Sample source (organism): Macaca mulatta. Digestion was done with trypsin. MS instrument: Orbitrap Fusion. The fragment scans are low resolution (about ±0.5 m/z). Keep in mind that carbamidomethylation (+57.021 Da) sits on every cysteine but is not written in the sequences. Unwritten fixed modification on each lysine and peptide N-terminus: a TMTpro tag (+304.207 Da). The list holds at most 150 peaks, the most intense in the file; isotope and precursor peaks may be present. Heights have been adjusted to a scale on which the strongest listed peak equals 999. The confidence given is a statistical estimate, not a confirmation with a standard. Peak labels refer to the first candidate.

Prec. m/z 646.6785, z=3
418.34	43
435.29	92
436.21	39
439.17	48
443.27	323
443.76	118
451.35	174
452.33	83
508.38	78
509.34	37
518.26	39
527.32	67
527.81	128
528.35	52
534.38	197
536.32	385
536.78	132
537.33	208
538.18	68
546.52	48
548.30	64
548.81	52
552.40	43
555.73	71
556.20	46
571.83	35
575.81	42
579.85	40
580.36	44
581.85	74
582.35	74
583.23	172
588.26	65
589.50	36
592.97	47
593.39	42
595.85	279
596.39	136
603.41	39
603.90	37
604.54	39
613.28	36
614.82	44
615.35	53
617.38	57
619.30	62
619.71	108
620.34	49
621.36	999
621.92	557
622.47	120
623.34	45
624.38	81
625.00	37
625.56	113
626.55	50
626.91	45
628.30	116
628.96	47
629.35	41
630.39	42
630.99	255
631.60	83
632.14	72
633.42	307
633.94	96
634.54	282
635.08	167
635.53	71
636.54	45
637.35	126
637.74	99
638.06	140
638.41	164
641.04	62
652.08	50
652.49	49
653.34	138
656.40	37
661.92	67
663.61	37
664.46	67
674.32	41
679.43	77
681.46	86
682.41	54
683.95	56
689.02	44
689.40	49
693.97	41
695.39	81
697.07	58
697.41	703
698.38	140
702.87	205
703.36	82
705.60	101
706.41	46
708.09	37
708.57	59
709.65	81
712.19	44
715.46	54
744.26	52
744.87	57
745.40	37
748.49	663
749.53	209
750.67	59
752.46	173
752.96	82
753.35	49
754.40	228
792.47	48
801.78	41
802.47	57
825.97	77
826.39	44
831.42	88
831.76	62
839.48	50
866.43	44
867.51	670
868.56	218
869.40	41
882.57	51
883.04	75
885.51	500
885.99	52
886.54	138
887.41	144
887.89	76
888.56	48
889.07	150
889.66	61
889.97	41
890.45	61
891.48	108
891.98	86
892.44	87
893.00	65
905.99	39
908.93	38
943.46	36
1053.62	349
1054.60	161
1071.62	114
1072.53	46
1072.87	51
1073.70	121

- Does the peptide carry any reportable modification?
  Nope.

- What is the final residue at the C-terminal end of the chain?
  Arginine [R].

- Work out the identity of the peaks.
  435.29 y3; 443.27 y7++; 534.38 y4; 536.32 y8++; 582.35 b2; 595.85 b7++; 621.36 y10++; 633.42 y5; 653.34 b8++; 697.41 b3; 698.38 b3 isotope; 702.87 b9++; 748.49 y6; 749.53 y6 isotope; 752.46 b10++; 754.40 b4; 867.51 b5; 868.56 b5 isotope; 885.51 y7; 1053.62 b6; 1054.60 b6 isotope; 1071.62 y8; 1072.53 y8 isotope

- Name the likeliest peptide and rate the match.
  YNDGLWHDVVFIR (99%)

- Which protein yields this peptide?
  Laminin subunit alpha-4 (LAMA4, A0A5F8AN71), residues 1557 to 1569; number of other genes with the same peptide: 1.

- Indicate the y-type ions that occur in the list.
  y3, y4, y5, y6, y7, y8 and y10.

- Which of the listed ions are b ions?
  b2, b3, b4, b5, b6, b7, b8, b9 and b10.